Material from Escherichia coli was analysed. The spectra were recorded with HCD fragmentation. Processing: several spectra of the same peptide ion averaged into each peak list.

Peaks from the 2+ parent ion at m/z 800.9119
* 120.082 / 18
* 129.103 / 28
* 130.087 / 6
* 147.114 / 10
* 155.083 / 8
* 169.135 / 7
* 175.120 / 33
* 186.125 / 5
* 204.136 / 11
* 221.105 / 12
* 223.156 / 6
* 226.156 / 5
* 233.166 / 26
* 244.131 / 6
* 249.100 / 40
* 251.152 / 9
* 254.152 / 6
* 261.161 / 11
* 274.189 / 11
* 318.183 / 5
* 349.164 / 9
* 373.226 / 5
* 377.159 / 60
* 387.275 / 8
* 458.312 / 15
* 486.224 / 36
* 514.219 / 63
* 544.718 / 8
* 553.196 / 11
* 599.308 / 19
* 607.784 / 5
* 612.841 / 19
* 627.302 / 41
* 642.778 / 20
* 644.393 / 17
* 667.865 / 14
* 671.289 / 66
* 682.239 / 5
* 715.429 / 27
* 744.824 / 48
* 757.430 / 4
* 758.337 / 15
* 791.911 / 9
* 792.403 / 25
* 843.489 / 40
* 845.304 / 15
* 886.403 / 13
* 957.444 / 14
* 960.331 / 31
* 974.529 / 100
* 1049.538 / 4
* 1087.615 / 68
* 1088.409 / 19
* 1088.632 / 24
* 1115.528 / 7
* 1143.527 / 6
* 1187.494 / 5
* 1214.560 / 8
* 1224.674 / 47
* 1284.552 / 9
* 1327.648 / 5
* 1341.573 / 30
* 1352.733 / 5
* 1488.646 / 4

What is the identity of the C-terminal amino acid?
Arginine (R).

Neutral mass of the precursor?
The calculation (m/z − 1.00728) × 2 returns 1599.809 Da.

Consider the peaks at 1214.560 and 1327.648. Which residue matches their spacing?
Between the peaks lies a gap of 113.088, matching leucine or isoleucine (L/I), for which the residue mass is 113.084.

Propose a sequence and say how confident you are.
Q(-17.03)HQHLMQAWAIVR
Conf.: 99%
Other candidates: none found

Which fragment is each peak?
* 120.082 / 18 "n/a"
* 129.103 / 28 "n/a"
* 130.087 / 6 "n/a"
* 147.114 / 10 "n/a"
* 155.083 / 8 "n/a"
* 169.135 / 7 "n/a"
* 175.120 / 33 "y1"
* 186.125 / 5 "n/a"
* 204.136 / 11 "n/a"
* 221.105 / 12 "a2"
* 223.156 / 6 "int. HL-CO"
* 226.156 / 5 "n/a"
* 233.166 / 26 "n/a"
* 244.131 / 6 "n/a"
* 249.100 / 40 "b2"
* 251.152 / 9 "int. HL"
* 254.152 / 6 "n/a"
* 261.161 / 11 "n/a"
* 274.189 / 11 "y2"
* 318.183 / 5 "n/a"
* 349.164 / 9 "a3"
* 373.226 / 5 "n/a"
* 377.159 / 60 "b3"
* 387.275 / 8 "y3"
* 458.312 / 15 "y4"
* 486.224 / 36 "a4"
* 514.219 / 63 "b4"
* 544.718 / 8 "n/a"
* 553.196 / 11 "n/a"
* 599.308 / 19 "a5"
* 607.784 / 5 "b10++"
* 612.841 / 19 "y10++"
* 627.302 / 41 "b5"
* 642.778 / 20 "n/a"
* 644.393 / 17 "y5"
* 667.865 / 14 "n/a"
* 671.289 / 66 "n/a"
* 682.239 / 5 "n/a"
* 715.429 / 27 "y6"
* 744.824 / 48 "n/a"
* 757.430 / 4 "n/a"
* 758.337 / 15 "n/a"
* 791.911 / 9 "parent-H2O++"
* 792.403 / 25 "parent-NH3++"
* 843.489 / 40 "y7"
* 845.304 / 15 "n/a"
* 886.403 / 13 "b7"
* 957.444 / 14 "b8"
* 960.331 / 31 "n/a"
* 974.529 / 100 "y8"
* 1049.538 / 4 "n/a"
* 1087.615 / 68 "y9"
* 1088.409 / 19 "n/a"
* 1088.632 / 24 "y9 iso1"
* 1115.528 / 7 "a9"
* 1143.527 / 6 "b9"
* 1187.494 / 5 "n/a"
* 1214.560 / 8 "b10"
* 1224.674 / 47 "y10"
* 1284.552 / 9 "n/a"
* 1327.648 / 5 "b11"
* 1341.573 / 30 "n/a"
* 1352.733 / 5 "y11"
* 1488.646 / 4 "n/a"

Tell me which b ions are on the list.
b2, b3, b4, b5, b7, b8, b9, b10 and b11.

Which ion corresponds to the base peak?
At m/z 974.529 the ion is y8, which denotes the last 8 residues (MQAWAIVR), charge 1+.